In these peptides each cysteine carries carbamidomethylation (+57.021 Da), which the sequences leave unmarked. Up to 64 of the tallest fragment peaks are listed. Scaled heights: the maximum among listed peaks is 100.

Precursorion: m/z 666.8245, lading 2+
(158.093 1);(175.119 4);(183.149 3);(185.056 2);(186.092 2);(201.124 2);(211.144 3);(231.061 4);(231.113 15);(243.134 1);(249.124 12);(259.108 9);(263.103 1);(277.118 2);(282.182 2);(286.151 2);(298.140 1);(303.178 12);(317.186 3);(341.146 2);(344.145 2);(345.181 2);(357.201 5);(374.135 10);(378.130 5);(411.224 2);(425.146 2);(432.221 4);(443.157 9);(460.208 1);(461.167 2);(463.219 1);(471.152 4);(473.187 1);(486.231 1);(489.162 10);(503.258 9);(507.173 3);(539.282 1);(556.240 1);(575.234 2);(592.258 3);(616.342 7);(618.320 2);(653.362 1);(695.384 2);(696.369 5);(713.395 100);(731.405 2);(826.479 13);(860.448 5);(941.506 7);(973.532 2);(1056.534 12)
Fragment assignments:
y6+: 713.395
y7+: 826.479
a2+: 249.124
y9+: 1056.534
y2+: 303.178
b3-H2O+: 374.135
b4-H2O+: 489.162
y4+: 503.258
b2-H2O+: 259.108
y8+: 941.506
y5+: 616.342
internal FDD: 378.130
y6++: 357.201
y6-NH3+: 696.369
y1+: 175.119
y3+: 432.221
internal DD: 231.061
internal LP-CO: 183.149
b4+: 507.173
internal LP: 211.144
internal PLAE: 411.224
y6-H2O+: 695.384
y2-NH3+: 286.151
internal PLA: 282.182
internal DDL: 344.145
b2+: 277.118
internal FD: 263.103
y4-NH3+: 486.231
internal PLAEQ: 539.282
y1-NH3+: 158.093
Ranked matches:
  EFDDLPLAEQR [near certain, 99%]
Chemical formula: C58H89N15O21
Mass error: -1.0 ppm
Explained intensity: 79%
Cleavages seen: 9 of 10
Protein's organism: Mus musculus
Observed mass: 1331.634 Da

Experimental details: Species sampled: Mus musculus. Conditions of this sample: material: soleus muscle fiber sarcoplasm, laser-microdissected; extract: tryptic digest. Digestion of the proteins employed trypsin. The measurements were made on Q Exactive.